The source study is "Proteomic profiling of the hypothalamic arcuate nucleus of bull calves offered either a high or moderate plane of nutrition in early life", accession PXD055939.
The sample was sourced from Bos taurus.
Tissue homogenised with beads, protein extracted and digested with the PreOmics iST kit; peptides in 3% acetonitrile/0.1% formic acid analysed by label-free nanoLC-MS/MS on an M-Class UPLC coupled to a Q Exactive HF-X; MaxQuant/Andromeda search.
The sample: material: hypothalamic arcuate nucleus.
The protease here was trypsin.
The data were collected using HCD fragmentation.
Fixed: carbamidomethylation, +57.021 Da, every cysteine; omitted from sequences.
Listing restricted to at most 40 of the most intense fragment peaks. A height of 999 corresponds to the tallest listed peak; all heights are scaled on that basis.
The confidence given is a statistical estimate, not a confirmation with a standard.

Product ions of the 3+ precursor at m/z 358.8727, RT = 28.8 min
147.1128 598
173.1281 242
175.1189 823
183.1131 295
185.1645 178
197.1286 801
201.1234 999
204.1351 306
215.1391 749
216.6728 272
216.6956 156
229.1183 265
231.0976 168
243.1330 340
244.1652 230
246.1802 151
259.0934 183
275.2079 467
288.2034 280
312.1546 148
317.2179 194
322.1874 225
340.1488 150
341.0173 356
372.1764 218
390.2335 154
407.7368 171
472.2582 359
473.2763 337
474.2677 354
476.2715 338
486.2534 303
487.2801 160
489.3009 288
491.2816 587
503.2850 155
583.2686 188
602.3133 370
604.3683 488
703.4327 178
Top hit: LEEVLTDKK
P(correct): 99%
Mods: none | Formula: C47H83N11O17 | Calculated mass: 1073.5968 Da | Precursor mass error: -0.5 ppm | Intensity explained: 35% | Cleavages seen: 7 of 8 | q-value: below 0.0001 | Protein's organism: Bos taurus
Matched peaks: a2 = 215.1391 | y1 = 147.1128 | y4 = 491.2816 | y5 = 604.3683 | y2 = 275.2079 | y8-H2O 2+ = 472.2582 | b2 = 243.1330 | y4-H2O = 473.2763 | b3 = 372.1764 | y6 = 703.4327 | y7-H2O 2+ = 407.7368 | y3 = 390.2335